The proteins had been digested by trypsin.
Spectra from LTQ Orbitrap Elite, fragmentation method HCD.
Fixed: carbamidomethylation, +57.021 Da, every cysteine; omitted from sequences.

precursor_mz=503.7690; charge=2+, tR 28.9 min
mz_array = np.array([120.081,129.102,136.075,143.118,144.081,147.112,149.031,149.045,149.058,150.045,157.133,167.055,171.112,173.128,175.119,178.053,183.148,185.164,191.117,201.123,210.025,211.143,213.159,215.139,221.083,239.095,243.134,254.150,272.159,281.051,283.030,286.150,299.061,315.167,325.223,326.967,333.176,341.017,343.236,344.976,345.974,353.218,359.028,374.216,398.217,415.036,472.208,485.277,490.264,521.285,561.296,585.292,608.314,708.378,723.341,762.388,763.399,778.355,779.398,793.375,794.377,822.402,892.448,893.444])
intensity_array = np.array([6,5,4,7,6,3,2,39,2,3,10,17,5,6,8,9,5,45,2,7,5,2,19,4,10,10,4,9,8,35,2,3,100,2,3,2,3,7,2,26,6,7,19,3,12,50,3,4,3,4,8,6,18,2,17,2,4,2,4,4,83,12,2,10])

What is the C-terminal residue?
R (arginine).

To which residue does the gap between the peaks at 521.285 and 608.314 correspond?
Taking the difference yields 87.029, in agreement with serine (S), residue mass 87.032.

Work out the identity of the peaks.
175.119 is y1; 374.216 is y3; 521.285 is y4; 608.314 is y5; 723.341 is y6; 794.377 is y7; 893.444 is y8; 213.159 is b2; 286.150 is y2-NH3; 185.164 is a2; 120.081 is imm F

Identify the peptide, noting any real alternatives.
LVADSFAQR (very strong)

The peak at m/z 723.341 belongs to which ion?
Identity of m/z 723.341: y6 - the last 6 residues (DSFAQR), charge 1+.

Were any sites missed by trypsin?
No missed cleavages.